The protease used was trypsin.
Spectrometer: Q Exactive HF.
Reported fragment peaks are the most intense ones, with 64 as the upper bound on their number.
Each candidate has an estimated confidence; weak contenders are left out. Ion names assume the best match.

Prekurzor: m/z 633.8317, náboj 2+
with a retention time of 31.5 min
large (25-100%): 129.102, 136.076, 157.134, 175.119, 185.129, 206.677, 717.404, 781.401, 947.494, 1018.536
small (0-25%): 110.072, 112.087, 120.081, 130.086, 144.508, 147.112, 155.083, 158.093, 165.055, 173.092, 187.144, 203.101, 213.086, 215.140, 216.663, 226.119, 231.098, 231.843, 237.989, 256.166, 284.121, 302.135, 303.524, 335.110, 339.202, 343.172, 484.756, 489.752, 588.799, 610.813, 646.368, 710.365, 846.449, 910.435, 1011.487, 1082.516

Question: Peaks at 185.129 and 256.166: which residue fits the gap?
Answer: Peak-to-peak difference 71.037; matches alanine (A), residue mass 71.037.

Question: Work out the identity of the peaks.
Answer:
- 175.119: y1
- 710.365: y6
- 781.401: y7
- 910.435: y8
- 1011.487: y9
- 1082.516: y10
- 185.129: b2
- 256.166: b3
- 158.093: y1-NH3
- 646.368: y6-CH4SO
- 717.404: y7-CH4SO
- 846.449: y8-CH4SO
- 947.494: y9-CH4SO
- 1018.536: y10-CH4SO
- 339.202: b4-H2O
- 157.134: a2
- 155.083: AT-H2O internal
- 173.092: AT internal
- 203.101: TE-CO internal
- 213.086: TE-H2O internal
- 231.098: TE internal
- 302.135: ATE internal
- 112.087: Imm-R-NH3
- 120.081: Imm-F

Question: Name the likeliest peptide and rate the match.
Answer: AIATEAGM(ox)FAIR
Reliability: 99%

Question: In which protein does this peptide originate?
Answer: Proteasome-activating nucleotidase (pan, Q8U4H3), residues 348 to 359.

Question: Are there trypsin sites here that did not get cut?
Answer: No missed sites.

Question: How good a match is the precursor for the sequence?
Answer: Calc. m/z 633.8292, error +4.0 ppm.

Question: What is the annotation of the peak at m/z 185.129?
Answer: The ion b2 accounts for m/z 185.129: the first 2 residues (AI), charge 1+.